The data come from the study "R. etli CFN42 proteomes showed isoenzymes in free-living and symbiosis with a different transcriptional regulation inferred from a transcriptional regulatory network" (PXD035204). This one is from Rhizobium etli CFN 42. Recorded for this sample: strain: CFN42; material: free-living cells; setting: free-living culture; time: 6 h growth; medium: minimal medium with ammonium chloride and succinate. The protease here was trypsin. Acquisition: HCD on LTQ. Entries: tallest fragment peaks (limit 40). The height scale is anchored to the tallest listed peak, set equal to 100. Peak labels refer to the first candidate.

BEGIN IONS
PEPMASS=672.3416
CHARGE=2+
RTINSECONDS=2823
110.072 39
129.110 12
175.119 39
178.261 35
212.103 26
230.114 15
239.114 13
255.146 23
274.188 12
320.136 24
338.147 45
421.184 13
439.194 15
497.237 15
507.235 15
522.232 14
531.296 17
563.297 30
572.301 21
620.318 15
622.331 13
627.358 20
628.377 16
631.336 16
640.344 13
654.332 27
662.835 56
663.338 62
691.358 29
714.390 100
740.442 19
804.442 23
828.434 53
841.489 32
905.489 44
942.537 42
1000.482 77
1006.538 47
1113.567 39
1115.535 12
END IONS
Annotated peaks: y1 +R (175.12), y4 +AM(ox)N (507.24), y5 +I (620.32), y6 +A (691.36), y7 +L (804.44), y8 +T (905.49), y9 +T (1006.54), y10^2+ +H (572.30), b3 +EAH (338.15), b4 +T (439.19), y6-64 (627.36), y7-64 (740.44), y8-64 (841.49), y9-64 (942.54), y10-18^2+ (563.30), b3-18 (320.14), b4-18 (421.18), b5-18 (522.23), p-64^2+ (640.34), p-18^2+ (663.34), HT internal (239.11), imm(H) (110.07)
Suggested sequence: EAHTTLAIAM(ox)NR
P(correct): 99%
Mass error: +1.7 ppm
Bond coverage: 8 of 11
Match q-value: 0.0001
Protein match: Glutamate synthase [NADPH] large chain (gltB, Q2K4B4)
Residues: 929-940
Neutral mass: 1342.669 Da
Order not fixed by the main ion series: E1-A2, A9-N11
Apparently also in the isolation window: QTIGDNPGNATVR (2+, m/z 671.84): b2 (230.11), y2 (274.19), y7 (714.39), y8 (828.43), y10 (1000.48), y11 (1113.57)